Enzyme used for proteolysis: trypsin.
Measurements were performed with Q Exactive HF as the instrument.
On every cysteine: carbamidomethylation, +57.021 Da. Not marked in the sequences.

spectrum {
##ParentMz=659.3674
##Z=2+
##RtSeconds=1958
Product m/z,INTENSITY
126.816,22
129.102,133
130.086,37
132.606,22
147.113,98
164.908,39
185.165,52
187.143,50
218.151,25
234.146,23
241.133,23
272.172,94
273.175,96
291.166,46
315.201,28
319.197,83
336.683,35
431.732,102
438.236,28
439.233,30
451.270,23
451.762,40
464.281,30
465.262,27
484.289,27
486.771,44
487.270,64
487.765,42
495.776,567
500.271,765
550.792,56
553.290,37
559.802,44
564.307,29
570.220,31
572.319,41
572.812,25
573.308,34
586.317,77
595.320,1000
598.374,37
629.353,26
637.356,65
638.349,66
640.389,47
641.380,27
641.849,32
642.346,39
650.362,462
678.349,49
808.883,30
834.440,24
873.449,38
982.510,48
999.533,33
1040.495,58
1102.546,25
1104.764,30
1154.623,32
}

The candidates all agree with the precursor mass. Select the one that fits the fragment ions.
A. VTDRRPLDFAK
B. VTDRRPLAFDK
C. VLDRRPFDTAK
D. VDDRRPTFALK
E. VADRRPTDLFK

Candidate C: VLDRRPFDTAK.

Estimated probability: 0.99
Peak labels:
m/z 129.102: y1-H2O
m/z 130.086: y1-NH3
m/z 147.113: y1
m/z 185.165: a2
m/z 218.151: y2
m/z 319.197: y3
m/z 484.289: b4
m/z 486.771: y8-H2O²⁺
m/z 487.270: y8-NH3²⁺
m/z 495.776: y8²⁺
m/z 500.271: b8²⁺
m/z 550.792: b9²⁺
m/z 553.290: y9²⁺
m/z 586.317: b10²⁺
m/z 640.389: b5
m/z 650.362: precursor-H2O²⁺
m/z 678.349: y6
m/z 834.440: y7
m/z 982.510: b8-NH3
m/z 999.533: b8